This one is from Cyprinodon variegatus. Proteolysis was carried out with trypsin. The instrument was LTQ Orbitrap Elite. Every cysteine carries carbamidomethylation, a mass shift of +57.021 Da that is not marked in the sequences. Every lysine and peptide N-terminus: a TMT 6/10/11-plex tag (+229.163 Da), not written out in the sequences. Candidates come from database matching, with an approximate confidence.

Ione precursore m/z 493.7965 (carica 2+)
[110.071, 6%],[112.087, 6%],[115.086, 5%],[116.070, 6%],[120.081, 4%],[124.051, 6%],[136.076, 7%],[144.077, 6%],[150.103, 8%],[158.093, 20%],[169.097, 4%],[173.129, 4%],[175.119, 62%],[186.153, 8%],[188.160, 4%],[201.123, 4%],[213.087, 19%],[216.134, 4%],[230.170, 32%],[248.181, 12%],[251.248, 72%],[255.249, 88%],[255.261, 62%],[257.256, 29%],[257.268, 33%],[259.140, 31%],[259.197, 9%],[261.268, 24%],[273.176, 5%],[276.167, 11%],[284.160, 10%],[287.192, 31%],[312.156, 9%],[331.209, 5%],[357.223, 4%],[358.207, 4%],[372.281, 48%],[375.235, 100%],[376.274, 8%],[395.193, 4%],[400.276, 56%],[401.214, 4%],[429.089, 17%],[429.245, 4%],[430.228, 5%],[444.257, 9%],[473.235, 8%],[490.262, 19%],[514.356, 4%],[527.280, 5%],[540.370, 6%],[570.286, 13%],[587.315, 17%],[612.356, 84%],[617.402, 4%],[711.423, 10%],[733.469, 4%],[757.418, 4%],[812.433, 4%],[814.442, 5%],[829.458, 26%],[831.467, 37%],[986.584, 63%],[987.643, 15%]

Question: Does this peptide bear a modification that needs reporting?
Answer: Yes, it is modified: deamidation on N4.

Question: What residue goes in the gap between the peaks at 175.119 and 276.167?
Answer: Measured gap 101.048 versus residue mass 101.048: a match to threonine (T).

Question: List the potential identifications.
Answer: GLPN(+0.98)VTR (prob. 99%)

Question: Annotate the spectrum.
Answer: 375.235 is y3; 612.356 is b4; 986.584 is parent; 175.119 is y1; 400.276 is b2; 372.281 is a2; 230.170 is cleaved tag; 287.192 is b1; 259.140 is y2-NH3; 158.093 is y1-NH3; 213.087 is internal PN(+0.98); 490.262 is y4; 587.315 is y5; 570.286 is y5-NH3; 276.167 is y2; 711.423 is b5; 312.156 is internal PN(+0.98)V; 259.197 is a1; 473.235 is y4-NH3; 112.087 is imm R-NH3; 357.223 is y3-H2O; 173.129 is internal VT-CO; 201.123 is internal VT; 358.207 is y3-NH3

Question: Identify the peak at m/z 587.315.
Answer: Peak at m/z 587.315, assigned y5: the last 5 residues (PNVTR), charge 1+.

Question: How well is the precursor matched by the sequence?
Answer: The calculated m/z equals 493.7952; accordingly, the error equals +2.5 ppm.

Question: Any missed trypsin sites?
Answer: No, none.

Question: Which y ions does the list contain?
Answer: y1, y2, y3, y4 and y5.